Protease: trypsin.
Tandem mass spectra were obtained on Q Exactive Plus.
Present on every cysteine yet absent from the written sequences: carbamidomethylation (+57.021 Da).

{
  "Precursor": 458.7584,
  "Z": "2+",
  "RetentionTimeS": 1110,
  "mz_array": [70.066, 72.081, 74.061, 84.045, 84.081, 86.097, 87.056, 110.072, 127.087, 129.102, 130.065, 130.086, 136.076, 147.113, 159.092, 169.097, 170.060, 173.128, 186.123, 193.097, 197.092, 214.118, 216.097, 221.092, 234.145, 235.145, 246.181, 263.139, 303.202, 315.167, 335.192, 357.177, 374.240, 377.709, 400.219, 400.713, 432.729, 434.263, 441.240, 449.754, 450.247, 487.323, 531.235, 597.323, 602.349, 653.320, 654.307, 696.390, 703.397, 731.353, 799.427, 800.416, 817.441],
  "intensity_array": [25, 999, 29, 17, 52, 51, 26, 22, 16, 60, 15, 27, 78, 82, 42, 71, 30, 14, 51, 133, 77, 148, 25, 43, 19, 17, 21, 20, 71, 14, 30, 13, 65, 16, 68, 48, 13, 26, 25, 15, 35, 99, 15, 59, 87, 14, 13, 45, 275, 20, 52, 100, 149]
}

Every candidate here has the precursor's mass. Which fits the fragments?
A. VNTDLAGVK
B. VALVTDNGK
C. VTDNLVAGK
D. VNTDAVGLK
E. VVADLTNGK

A, which is VNTDLAGVK. Series b and y, matched ions: 10 for A, 2 for B, 4 for C, 7 for D and 2 for E.

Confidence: near certain
Peak annotations:
mz,ion
72.081,V immonium
74.061,T immonium
84.081,K-NH3 immonium
86.097,L/I immonium
87.056,N immonium
129.102,y1-H2O
130.086,y1-NH3
147.113,y1
186.123,a2
197.092,b2-NH3
214.118,b2
216.097,internal NT
246.181,y2
303.202,y3
315.167,b3
357.177,internal DLAG
374.240,y4
400.219,y8-H2O^2
400.713,y8-NH3^2
449.754,precursor-H2O^2
450.247,precursor-NH3^2
487.323,y5
602.349,y6
653.320,b7-H2O
654.307,b7-NH3
703.397,y7
799.427,y8-H2O
800.416,y8-NH3
817.441,y8